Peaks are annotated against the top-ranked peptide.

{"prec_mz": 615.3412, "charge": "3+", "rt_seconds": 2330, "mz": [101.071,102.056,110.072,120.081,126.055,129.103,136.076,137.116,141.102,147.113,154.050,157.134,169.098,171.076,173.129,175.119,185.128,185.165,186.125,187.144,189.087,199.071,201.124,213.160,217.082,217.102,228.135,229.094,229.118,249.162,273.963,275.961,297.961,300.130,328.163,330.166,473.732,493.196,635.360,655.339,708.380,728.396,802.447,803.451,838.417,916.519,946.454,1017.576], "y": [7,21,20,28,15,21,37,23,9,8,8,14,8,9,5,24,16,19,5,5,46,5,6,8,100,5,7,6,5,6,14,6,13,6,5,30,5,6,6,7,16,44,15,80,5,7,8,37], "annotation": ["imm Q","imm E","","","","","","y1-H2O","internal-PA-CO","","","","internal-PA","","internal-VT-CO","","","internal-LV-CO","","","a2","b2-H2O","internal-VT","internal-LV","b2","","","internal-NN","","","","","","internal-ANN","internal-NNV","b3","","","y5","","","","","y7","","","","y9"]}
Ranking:
#1 SELVANNVTLPAGEQR[Label:13C(6)15N(4)]K[Label:13C(6)15N(2)]	good, 90%
PTMs: a heavy SILAC label on R16 and a heavy SILAC label on K17
Theoretical neutral mass: 1842.9918 Da
Protein match: Lamina-associated polypeptide 2, isoform alpha (TMPO, P42166)
Observed mass: 1843.002 Da
Order not shown by the fragments: S1-E2, V4-V8, T9-L10, P11-A12, G13-K17

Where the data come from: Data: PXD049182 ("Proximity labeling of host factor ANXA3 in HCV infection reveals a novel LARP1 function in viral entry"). Experimental condition: organism: Homo sapiens; hepatitis C virus; strain: Huh7.5; material: cell lysate streptavidin pull-down; extract: biotinylated proteins, streptavidin enrichment, in-gel trypsin digest. The enzyme used for digestion was trypsin. Fragment spectra were generated by HCD and measured on Q Exactive.